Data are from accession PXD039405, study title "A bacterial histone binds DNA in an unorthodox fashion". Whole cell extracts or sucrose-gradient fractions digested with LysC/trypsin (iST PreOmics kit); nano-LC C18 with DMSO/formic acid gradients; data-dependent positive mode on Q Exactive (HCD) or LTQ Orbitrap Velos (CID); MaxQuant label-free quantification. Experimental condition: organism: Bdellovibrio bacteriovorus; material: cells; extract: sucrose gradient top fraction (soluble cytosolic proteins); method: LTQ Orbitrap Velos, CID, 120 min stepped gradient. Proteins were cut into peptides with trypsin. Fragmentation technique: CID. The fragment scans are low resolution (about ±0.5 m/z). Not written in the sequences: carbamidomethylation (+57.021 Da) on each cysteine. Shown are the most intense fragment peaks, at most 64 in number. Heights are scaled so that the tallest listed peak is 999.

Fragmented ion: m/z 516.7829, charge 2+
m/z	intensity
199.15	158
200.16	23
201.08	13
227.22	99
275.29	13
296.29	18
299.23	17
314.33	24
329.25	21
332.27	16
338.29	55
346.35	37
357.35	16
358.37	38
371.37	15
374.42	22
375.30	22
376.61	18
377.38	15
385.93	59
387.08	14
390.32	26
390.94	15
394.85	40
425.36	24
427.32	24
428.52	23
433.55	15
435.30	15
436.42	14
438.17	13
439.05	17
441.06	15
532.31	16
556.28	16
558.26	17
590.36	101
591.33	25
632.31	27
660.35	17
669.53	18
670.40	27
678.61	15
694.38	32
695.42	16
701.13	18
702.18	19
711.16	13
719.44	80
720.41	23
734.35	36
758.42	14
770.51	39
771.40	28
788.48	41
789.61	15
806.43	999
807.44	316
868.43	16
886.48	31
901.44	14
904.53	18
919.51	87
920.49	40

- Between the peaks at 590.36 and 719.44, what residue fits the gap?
  Gap 129.08: glutamate (E), residue mass 129.04.

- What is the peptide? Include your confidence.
  1. ILSEDEAKK (confident, 99%)

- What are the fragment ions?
  199.15 a2, 227.22 b2, 314.33 b3, 329.25 y3-NH3, 346.35 y3, 425.36 b4-H2O, 590.36 y5, 591.33 y5 13C, 719.44 y6, 720.41 y6 13C, 788.48 y7-H2O, 789.61 y7-H2O 13C, 806.43 y7, 807.44 y7 13C, 886.48 b8, 919.51 y8, 920.49 y8 13C

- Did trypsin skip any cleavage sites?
  1; cleavage was missed after K8.

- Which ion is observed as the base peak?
  The annotation at m/z 806.43 is y7, which stands for the last 7 residues (SEDEAKK), charge 1+.